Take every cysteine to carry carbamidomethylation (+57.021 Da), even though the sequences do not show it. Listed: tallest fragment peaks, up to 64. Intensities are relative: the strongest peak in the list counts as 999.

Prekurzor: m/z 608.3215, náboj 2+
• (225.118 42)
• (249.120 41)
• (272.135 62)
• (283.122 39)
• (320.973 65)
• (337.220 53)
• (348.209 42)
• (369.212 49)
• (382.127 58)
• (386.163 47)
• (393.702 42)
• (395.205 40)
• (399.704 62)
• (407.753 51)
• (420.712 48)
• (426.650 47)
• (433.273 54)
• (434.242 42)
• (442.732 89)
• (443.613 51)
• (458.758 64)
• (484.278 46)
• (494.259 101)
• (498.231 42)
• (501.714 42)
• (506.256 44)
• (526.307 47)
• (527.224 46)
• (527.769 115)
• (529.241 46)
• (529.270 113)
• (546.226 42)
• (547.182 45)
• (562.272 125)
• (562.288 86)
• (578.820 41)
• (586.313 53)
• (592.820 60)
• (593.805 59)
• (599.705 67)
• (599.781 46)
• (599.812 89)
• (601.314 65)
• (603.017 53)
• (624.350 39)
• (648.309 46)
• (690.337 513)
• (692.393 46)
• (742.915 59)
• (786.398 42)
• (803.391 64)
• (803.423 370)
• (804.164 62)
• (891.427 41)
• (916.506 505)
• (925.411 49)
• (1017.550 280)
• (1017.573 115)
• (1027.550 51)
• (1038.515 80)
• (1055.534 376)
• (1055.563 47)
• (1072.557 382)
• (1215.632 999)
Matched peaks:
  526.31 y4
  690.34 b6
  803.42 b7
  395.21 y3-H2O
  442.73 y7-H2O++
  786.40 b7-NH3
  393.70 b7-NH3++
  599.81 precursor-NH3++
  1215.63 precursor
Best match: EALKTM(ox)LEHK
How sure: 35%
Could also be: nothing close
Neutral mass: 1214.628 Da

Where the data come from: Digestion protease: trypsin. Tandem mass spectra were obtained on timsTOF Pro by means of CID fragmentation.